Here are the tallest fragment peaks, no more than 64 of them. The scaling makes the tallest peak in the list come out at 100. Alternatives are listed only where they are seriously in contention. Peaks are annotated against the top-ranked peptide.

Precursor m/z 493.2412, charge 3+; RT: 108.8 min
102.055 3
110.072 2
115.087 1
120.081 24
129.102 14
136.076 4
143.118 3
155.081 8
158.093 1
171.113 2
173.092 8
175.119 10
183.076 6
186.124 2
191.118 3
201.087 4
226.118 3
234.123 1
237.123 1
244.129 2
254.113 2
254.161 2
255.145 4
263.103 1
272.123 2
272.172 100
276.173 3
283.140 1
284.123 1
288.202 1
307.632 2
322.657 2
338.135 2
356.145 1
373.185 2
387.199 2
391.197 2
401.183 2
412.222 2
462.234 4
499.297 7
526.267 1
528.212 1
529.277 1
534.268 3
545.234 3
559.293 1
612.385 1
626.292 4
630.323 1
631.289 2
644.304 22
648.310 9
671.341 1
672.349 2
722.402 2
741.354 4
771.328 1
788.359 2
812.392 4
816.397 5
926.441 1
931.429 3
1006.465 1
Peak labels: {"175.119": "y(1) +R", "272.172": "y(2) +P", "387.199": "y(3) +D", "534.268": "y(4) +F", "648.310": "y(5) +N", "816.397": "y(7) +PA", "931.429": "y(8) +D", "201.087": "b(2) +EA", "272.123": "b(3) +A", "158.093": "y(1)-NH3", "254.161": "y(2)-H2O", "255.145": "y(2)-NH3", "631.289": "y(5)-NH3", "183.076": "b(2)-H2O", "254.113": "b(3)-H2O", "401.183": "b(4)-H2O", "529.277": "b(5)-H2O", "644.304": "b(6)-H2O", "322.657": "b(6)-H2O++", "741.354": "b(7)-H2O", "812.392": "b(8)-H2O", "926.441": "b(9)-H2O", "102.055": "a(1)", "173.092": "a(2)", "244.129": "a(3)", "263.103": "int FD", "276.173": "int FK", "283.140": "int PAN", "284.123": "int DPA", "391.197": "int FKD", "412.222": "int KDPA", "462.234": "int AFKD", "545.234": "int PANFD", "120.081": "F immonium"}
Match: EAAFKDPANFDPR
Chance of being right: 99%
Runners-up: none
PTMs: none
Formula: C66H96N18O21
Theoretical neutral mass: 1476.6997 Da
Error: +1.4 ppm
Share of listed intensity explained: 76%
Bonds covered: 9 of 12
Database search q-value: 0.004
Neutral mass: 1476.702 Da
Order not shown by the fragments: E1-A2, F4-K5, P7-A8

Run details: Proteins were subjected to digestion with trypsin. The instrument in this experiment was Q Exactive; ions were fragmented by HCD.